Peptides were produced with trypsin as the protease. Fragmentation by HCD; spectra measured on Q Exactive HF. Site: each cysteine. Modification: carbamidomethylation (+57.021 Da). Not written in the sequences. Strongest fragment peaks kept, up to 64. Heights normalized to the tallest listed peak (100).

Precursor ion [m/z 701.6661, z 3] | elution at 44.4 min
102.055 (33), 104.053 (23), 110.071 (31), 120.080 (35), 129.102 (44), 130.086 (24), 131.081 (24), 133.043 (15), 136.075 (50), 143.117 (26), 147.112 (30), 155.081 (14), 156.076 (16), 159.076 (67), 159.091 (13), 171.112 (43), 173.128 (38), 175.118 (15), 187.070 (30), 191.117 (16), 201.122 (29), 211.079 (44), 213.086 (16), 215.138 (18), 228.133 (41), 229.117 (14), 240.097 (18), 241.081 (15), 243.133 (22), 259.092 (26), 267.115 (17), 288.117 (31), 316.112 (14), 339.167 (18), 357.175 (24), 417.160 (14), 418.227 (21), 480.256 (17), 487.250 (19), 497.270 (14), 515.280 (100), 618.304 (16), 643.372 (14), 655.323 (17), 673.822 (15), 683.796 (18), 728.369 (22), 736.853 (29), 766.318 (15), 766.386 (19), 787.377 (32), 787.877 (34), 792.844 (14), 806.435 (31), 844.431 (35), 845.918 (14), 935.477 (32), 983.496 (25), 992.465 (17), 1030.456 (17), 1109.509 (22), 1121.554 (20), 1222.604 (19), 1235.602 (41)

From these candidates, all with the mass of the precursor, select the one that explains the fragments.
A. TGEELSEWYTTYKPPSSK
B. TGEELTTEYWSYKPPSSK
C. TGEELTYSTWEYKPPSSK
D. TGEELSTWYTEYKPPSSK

Option C. Matched b and y ions by option: 9 for A, 10 for B, 14 for C and 10 for D.

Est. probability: 0.99
Peak labels: 102.055 is imm(E); 129.102 is y1-H2O; 130.086 is y1-NH3; 131.081 is a2; 136.075 is imm(Y); 147.112 is y1; 159.076 is b2; 159.091 is imm(W); 288.117 is b3; 316.112 is internal-GEE; 417.160 is b4; 418.227 is y4; 497.270 is y5-H2O; 515.280 is y5; 643.372 is y6; 655.323 is y11^2+; 736.853 is y12^2+; 787.377 is y13^2+; 787.877 is y13^2+ 13C; 806.435 is y7; 935.477 is y8; 992.465 is y17-H2O^2+; 1121.554 is y9; 1222.604 is y10